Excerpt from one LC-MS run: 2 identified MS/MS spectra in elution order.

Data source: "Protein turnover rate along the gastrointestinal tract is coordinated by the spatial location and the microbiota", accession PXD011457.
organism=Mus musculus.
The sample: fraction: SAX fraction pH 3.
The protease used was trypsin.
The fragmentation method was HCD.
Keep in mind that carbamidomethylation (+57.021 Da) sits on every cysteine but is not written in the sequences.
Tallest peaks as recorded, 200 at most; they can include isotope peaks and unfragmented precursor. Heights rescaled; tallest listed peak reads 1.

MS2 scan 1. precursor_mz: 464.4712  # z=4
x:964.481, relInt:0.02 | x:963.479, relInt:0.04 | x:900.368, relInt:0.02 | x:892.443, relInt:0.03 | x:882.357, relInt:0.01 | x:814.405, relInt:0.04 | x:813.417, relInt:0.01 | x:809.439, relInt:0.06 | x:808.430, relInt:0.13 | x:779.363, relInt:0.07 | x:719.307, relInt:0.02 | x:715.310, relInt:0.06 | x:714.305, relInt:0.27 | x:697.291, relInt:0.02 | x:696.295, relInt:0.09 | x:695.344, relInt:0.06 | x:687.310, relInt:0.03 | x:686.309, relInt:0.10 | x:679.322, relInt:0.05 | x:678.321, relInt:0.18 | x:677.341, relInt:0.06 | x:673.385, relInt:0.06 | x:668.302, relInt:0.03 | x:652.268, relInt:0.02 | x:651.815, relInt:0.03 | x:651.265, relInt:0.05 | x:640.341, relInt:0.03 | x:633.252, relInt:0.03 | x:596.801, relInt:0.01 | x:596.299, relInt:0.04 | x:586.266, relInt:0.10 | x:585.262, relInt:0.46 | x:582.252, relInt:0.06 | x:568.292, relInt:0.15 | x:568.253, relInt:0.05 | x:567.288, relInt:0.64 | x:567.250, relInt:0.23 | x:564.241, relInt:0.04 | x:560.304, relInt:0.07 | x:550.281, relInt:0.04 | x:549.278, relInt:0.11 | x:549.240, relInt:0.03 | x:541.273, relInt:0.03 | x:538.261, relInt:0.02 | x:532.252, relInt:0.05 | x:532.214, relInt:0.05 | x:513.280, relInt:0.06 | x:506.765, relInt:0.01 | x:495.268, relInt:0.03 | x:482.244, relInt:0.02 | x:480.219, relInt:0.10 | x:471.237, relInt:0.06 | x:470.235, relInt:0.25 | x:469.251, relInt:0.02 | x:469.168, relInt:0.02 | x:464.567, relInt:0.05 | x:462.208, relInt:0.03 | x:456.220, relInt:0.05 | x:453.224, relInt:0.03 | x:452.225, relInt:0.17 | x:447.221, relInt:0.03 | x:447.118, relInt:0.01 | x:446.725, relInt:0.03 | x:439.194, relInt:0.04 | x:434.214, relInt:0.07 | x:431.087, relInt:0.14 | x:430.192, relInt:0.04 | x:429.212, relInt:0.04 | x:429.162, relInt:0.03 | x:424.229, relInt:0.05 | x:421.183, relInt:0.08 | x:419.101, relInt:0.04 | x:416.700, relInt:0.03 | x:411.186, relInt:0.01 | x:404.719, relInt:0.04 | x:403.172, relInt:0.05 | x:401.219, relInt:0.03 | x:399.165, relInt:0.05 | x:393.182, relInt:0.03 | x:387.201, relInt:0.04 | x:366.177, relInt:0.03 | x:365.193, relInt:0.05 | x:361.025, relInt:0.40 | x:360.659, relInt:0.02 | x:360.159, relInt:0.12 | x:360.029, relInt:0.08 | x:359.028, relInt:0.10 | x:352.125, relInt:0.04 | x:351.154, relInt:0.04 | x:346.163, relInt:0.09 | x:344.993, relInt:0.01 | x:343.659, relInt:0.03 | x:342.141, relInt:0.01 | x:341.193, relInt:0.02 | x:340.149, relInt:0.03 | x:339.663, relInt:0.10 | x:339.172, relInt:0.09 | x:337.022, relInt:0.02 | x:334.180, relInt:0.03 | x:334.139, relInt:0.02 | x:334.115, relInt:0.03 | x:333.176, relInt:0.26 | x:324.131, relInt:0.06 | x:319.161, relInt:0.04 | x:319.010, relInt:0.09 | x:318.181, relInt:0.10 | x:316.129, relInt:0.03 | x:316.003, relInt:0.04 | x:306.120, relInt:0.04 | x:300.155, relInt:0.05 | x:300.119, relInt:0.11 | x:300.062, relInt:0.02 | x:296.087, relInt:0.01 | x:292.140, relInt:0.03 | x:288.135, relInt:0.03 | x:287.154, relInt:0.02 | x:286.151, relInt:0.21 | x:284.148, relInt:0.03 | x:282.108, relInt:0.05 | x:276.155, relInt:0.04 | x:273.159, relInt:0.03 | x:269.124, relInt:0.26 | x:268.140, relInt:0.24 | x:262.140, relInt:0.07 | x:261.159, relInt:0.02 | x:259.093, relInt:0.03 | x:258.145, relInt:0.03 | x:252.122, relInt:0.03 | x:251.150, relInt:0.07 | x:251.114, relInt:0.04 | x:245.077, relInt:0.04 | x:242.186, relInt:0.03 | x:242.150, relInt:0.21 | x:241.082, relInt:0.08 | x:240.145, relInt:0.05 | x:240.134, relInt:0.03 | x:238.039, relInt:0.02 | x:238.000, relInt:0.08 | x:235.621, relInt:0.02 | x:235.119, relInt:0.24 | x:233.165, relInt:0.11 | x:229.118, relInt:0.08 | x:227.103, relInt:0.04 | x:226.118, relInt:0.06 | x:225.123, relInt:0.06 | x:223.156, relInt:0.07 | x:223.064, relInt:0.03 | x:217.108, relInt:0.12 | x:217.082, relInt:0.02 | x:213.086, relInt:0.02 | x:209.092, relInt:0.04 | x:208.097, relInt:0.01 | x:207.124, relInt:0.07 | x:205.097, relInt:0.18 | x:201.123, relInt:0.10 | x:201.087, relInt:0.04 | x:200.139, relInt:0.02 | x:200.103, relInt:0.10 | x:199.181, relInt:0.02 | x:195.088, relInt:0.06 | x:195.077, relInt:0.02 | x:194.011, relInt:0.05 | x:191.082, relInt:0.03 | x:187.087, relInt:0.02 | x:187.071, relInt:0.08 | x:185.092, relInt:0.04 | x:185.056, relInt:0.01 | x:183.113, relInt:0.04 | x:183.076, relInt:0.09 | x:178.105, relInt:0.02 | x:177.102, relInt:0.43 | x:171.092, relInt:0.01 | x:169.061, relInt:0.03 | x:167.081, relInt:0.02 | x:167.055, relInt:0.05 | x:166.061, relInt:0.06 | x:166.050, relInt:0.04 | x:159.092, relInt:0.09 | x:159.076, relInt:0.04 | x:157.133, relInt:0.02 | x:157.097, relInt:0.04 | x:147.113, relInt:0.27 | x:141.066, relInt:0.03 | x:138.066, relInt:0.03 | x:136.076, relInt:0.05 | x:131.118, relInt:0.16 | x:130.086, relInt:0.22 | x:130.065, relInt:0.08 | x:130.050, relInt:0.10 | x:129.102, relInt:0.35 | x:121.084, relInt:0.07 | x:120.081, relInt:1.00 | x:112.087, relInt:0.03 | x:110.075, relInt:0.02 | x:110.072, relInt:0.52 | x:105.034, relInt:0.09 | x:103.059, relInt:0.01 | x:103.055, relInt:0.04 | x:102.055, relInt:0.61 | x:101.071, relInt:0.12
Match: ERPSDEEGFLQPHGEK (secure, 99%)
Formula: C79H119N23O29
Explained intensity: 66%
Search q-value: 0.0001
Protein: Inositol 1,4,5-trisphosphate-gated calcium channel ITPR3 (Itpr3, P70227)
Position in protein: 1149-1164
Matched peaks: 101.071 [imm. Q], 102.055 [a1], 103.059 [a1 M+1], 110.072 [imm. H], 112.087 [imm. R-NH3], 120.081 [imm. F], 121.084 [imm. F M+1], 129.102 [y1-H2O], 130.086 [y1-NH3], 147.113 [y1], 157.097 [internal-PS-CO], 159.076 [internal-EG-CO], 167.081 [internal-PS-H2O], 169.061 [internal-EG-H2O], 177.102 [internal-GF-CO], 178.105 [internal-GF-CO M+1], 185.092 [internal-PS], 187.071 [internal-EG], 195.088 [internal-HG], 205.097 [internal-GF], 207.124 [internal-PH-CO], 217.082 [internal-DE-CO], 226.118 [internal-QP], 233.165 [internal-FL-CO], 235.119 [internal-PH], 241.082 [internal-EE-H2O], 242.150 [internal-LQ], 245.077 [internal-DE], 258.145 [y2-H2O], 259.093 [internal-EE], 261.159 [internal-FL], 268.140 [b2-H2O], 269.124 [b2-NH3], 276.155 [y2], 282.108 [internal-PSD-H2O], 284.148 [y5(2+)], 286.151 [b2], 287.154 [b2 M+1], 292.140 [internal-PHG], 300.119 [internal-PSD], 306.120 [internal-HGE-H2O], 316.129 [internal-EGF-H2O], 318.181 [internal-GFL], 324.131 [internal-HGE], 333.176 [y3], 334.139 [internal-EGF], 334.180 [y3 M+1], 339.172 [y6-H2O(2+)], 339.663 [y6-NH3(2+)], 341.193 [internal-RPS], 365.193 [b3-H2O], 366.177 [b3-NH3], 393.182 [y14(4+)], 404.719 [y7(2+)], 421.183 [internal-PHGE], 429.162 [internal-PSDE], 447.221 [internal-EGFL], 452.225 [b4-H2O], 453.224 [b4-H2O M+1], 456.220 [internal-RPSD], 469.251 [y8-H2O(2+)], 470.235 [b4], 471.237 [b4 M+1], 506.765 [y9(2+)], 549.278 [y5-H2O], 550.281 [y5-H2O M+1], 567.250 [b5-H2O], 567.288 [y5], 568.253 [b5-H2O M+1], 568.292 [y5 M+1], 585.262 [b5], 586.266 [b5 M+1], 677.341 [y6-H2O], 678.321 [y6-NH3], 679.322 [y6-NH3 M+1], 686.309 [a6], 687.310 [a6 M+1], 695.344 [y6], 696.295 [b6-H2O], 714.305 [b6], 715.310 [b6 M+1], 808.430 [y7], 809.439 [y7 M+1], 882.357 [b8-H2O], 900.368 [b8]

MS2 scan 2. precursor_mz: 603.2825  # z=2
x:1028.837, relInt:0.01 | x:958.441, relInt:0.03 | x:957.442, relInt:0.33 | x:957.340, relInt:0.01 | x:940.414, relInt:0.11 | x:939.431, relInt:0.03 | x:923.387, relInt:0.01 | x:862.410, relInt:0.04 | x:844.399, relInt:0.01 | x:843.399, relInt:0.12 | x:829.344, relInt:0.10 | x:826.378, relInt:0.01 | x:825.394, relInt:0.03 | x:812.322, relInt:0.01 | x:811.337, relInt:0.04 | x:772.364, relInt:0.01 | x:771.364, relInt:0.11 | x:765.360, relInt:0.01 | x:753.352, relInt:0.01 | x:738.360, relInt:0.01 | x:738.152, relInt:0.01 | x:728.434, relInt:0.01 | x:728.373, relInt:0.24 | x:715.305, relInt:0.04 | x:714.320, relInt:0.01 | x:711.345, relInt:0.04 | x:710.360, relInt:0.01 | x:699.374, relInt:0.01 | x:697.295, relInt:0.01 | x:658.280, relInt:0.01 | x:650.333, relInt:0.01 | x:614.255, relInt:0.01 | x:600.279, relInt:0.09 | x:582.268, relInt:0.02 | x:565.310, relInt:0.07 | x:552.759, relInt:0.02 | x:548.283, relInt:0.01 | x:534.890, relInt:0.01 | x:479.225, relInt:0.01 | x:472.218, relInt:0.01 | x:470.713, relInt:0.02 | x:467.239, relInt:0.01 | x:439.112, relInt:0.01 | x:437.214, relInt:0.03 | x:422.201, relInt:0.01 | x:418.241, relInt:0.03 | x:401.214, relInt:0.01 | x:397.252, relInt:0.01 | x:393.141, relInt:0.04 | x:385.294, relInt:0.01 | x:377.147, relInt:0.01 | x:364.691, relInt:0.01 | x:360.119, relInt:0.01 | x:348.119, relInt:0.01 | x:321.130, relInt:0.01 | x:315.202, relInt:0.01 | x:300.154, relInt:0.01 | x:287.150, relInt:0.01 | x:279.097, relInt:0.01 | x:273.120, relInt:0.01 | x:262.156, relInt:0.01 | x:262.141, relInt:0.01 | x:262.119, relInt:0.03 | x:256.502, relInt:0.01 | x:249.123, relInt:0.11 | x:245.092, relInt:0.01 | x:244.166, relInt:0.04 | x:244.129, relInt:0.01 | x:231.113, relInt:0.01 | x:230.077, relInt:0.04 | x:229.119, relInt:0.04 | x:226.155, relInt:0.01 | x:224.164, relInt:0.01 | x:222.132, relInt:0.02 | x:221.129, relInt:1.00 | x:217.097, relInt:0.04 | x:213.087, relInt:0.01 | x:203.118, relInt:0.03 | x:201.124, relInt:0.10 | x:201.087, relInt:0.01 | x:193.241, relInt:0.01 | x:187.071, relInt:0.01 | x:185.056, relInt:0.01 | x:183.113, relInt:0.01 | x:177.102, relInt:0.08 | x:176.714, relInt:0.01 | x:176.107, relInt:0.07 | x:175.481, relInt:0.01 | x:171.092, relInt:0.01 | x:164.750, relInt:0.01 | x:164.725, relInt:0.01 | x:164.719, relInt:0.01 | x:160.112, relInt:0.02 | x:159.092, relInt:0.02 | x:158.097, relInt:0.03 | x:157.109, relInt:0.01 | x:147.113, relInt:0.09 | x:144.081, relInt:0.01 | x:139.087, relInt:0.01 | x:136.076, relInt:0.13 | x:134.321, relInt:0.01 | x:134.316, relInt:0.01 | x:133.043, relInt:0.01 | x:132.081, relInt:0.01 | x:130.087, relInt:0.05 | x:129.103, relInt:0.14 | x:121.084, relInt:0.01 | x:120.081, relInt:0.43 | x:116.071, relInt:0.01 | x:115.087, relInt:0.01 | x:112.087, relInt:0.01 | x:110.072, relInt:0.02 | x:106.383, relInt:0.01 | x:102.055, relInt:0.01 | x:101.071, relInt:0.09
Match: TFNDYFRDK (secure, 99%)
Formula: C55H76N14O17
Explained intensity: 69%
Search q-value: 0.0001
Protein: Alpha-mannosidase 2 (Man2a1, P27046)
Position in protein: 182-190
Matched peaks: 112.087 [imm. R-NH3], 120.081 [imm. F], 121.084 [imm. F M+1], 129.103 [y1-H2O], 130.087 [y1-NH3], 136.076 [imm. Y], 147.113 [y1], 221.129 [a2], 222.132 [a2 M+1], 230.077 [internal-ND], 231.113 [b2-H2O], 244.129 [y2-H2O], 249.123 [b2], 262.119 [internal-FN], 262.141 [y2], 279.097 [internal-DY], 364.691 [y5(2+)], 377.147 [internal-FND], 393.141 [internal-NDY], 401.214 [y3-NH3], 418.241 [y3], 422.201 [y6(2+)], 467.239 [internal-YFR], 470.713 [y7-NH3(2+)], 479.225 [y7(2+)], 548.283 [y4-NH3], 552.759 [y8(2+)], 565.310 [y4], 582.268 [internal-DYFR], 710.360 [y5-H2O], 711.345 [y5-NH3], 728.373 [y5], 825.394 [y6-H2O], 826.378 [y6-NH3], 843.399 [y6], 844.399 [y6 M+1], 939.431 [y7-H2O], 940.414 [y7-NH3], 957.442 [y7], 958.441 [y7 M+1]